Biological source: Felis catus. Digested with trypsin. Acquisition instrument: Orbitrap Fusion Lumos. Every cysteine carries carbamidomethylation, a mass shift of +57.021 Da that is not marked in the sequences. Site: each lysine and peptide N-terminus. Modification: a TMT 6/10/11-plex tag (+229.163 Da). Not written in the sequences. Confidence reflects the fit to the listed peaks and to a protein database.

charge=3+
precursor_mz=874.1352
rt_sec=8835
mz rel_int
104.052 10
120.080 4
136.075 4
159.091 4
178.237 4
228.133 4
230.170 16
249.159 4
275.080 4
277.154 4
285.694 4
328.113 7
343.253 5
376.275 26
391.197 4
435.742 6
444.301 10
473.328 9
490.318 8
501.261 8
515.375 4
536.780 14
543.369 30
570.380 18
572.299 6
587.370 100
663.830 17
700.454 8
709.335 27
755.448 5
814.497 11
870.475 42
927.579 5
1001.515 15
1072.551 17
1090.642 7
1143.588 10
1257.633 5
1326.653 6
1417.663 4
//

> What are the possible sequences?
LTVPDDMAANCIYLNIPNK, probability 0.99

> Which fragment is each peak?
376.275 is y1, 490.318 is y2, 587.370 is y3, 700.454 is y4, 814.497 is y5, 927.579 is y6, 1090.642 is y7, 343.253 is b1, 444.301 is b2, 543.369 is b3, 755.448 is b5, 870.475 is b6, 1001.515 is b7, 1072.551 is b8, 1143.588 is b9, 1257.633 is b10, 1417.663 is b11, 515.375 is a3, 228.133 is int LN, 249.159 is int IY-CO, 275.080 is int NC, 277.154 is int IY, 328.113 is int PDD, 391.197 is int YLN, 104.052 is imm(M), 136.075 is imm(Y), 230.170 is cleaved tag